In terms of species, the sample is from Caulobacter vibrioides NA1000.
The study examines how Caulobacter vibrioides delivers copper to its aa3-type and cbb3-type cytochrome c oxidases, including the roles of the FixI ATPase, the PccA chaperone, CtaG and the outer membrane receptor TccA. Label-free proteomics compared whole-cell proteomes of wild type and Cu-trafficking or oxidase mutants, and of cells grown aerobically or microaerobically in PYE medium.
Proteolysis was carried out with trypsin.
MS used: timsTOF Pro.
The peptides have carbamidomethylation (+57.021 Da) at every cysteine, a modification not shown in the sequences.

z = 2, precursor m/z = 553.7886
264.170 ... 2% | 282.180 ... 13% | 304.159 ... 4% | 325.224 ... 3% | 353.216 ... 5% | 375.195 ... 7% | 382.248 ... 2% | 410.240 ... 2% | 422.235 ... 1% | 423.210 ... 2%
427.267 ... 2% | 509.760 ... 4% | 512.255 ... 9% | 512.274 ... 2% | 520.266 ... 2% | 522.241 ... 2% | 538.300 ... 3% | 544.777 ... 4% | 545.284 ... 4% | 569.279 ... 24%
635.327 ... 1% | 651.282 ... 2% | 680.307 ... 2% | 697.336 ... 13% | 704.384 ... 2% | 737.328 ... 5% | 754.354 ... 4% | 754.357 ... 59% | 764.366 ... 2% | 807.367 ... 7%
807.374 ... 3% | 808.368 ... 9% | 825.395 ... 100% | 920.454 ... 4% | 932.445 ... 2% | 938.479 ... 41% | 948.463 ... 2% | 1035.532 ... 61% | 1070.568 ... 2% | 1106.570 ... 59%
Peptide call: APIAGQGHAER (99%)
Elemental formula: C46H75N17O15
Error: -0.2 ppm
Share of listed intensity explained: 92%
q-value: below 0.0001
Source protein: Exopolyphosphatase (ppx1, A0A0H3C928)
Annotation: 264.170 b3-H2O; 282.180 b3; 304.159 y2; 325.224 a4; 353.216 b4; 375.195 y3; 410.240 b5; 509.760 y10-NH3²⁺; 512.255 y4; 538.300 b6; 544.777 prec-H2O²⁺; 545.284 prec-H2O²⁺ iso1; 569.279 y5; 680.307 y6-NH3; 697.336 y6; 737.328 y7-NH3; 754.357 y7; 807.374 y8-H2O; 808.368 y8-NH3; 825.395 y8; 932.445 b10; 938.479 y9; 1035.532 y10; 1106.570 prec